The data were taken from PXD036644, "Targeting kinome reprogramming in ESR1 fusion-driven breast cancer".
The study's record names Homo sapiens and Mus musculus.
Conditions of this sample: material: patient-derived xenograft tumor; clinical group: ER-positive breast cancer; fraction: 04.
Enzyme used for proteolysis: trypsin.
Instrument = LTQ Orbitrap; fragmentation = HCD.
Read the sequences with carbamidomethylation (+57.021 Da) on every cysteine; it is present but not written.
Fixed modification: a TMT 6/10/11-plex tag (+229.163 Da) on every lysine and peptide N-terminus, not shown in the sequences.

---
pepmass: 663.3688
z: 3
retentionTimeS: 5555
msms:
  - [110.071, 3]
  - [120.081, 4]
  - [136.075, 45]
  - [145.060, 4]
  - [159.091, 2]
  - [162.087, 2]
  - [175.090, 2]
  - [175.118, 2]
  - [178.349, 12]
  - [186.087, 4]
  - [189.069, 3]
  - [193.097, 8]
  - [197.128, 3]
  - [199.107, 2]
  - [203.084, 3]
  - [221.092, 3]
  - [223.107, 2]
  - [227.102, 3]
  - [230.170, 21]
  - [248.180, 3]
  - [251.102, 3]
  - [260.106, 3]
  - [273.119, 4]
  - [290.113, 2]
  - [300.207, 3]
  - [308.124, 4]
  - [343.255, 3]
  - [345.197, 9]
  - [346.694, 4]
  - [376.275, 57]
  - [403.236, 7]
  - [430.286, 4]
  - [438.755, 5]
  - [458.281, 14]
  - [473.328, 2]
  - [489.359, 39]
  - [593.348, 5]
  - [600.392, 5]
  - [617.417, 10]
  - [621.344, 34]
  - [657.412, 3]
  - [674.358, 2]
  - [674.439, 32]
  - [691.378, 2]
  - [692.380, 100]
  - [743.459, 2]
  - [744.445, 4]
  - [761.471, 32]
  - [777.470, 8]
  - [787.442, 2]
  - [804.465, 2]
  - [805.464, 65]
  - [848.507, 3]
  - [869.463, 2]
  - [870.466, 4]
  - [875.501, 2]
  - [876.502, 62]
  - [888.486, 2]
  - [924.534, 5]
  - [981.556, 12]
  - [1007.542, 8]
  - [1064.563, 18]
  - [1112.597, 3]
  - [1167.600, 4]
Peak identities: 376.275 (y1), 489.359 (y2), 617.417 (y3), 674.439 (y4), 761.471 (y5), 924.534 (y6), 981.556 (y7), 1112.597 (y8), 345.197 (b1), 458.281 (b2), 621.344 (b3), 692.380 (b4), 805.464 (b5), 876.502 (b6), 1007.542 (b7), 1064.563 (b8), 600.392 (y3-NH3), 657.412 (y4-NH3), 743.459 (y5-H2O), 744.445 (y5-NH3), 430.286 (a2), 593.348 (a3), 777.470 (a5), 848.507 (a6), 145.060 (internal SG), 175.090 (internal AM-CO), 186.087 (internal GQ), 189.069 (internal MG), 193.097 (internal GY-CO), 203.084 (internal AM), 221.092 (internal GY), 223.107 (internal YS-CO), 251.102 (internal YS), 260.106 (internal AMG), 273.119 (internal SGQ), 290.113 (internal GYS-H2O), 308.124 (internal GYS), 136.075 (immonium Y), 230.170 (tag ion)
Sequence: DLYALAMGYSGQLK (prob. 99%)
Modified residues: only the fixed ones | Elemental formula: C85[13C]8H148N18[15N]2O25S | Theoretical neutral mass: 1987.0854 Da | Cleavages seen: 13 of 13 | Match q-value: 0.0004 | Order not shown by the fragments: none